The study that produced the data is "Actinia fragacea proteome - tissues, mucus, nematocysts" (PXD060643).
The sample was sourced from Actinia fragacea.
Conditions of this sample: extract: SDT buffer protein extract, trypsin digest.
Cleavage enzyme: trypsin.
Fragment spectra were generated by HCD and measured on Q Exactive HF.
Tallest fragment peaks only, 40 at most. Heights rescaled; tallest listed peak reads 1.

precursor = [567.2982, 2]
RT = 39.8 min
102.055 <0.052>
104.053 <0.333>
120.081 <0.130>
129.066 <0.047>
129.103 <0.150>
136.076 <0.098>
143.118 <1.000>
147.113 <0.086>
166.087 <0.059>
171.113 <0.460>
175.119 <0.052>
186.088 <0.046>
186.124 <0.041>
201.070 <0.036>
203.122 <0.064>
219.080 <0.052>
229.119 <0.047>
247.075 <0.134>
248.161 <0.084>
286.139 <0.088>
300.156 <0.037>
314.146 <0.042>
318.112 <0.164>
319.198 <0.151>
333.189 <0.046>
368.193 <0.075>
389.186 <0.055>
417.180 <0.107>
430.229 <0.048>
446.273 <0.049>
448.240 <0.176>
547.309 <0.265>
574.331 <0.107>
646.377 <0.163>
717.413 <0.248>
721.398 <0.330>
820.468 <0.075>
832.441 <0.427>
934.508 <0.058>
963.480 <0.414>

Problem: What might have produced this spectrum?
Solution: AVMDAVVEATK
Reliability: confident, 99%

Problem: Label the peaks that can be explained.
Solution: {"102.055": "immonium E", "104.053": "immonium M", "129.103": "y1-18", "143.118": "a2", "147.113": "y1", "171.113": "b2", "219.080": "internal-MD-28", "229.119": "internal-VE", "247.075": "internal-MD", "248.161": "y2", "286.139": "internal-DAV", "300.156": "internal-VEA", "318.112": "internal-MDA", "319.198": "y3", "389.186": "a4", "417.180": "b4", "430.229": "y4-18", "448.240": "y4", "547.309": "y5", "646.377": "y6", "717.413": "y7", "832.441": "y8", "963.480": "y9"}

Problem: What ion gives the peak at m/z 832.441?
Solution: You are looking at y8 at m/z 832.441, which corresponds to the last 8 residues (DAVVEATK), charge 1+.

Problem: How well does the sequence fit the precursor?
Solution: By calculation the m/z is 567.2972, which means an error of +1.8 ppm.

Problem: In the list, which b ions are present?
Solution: b2 and b4.

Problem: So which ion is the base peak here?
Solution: m/z: 143.118 | Ion: a2 | Description: the first 2 residues (AV), charge 1+, minus CO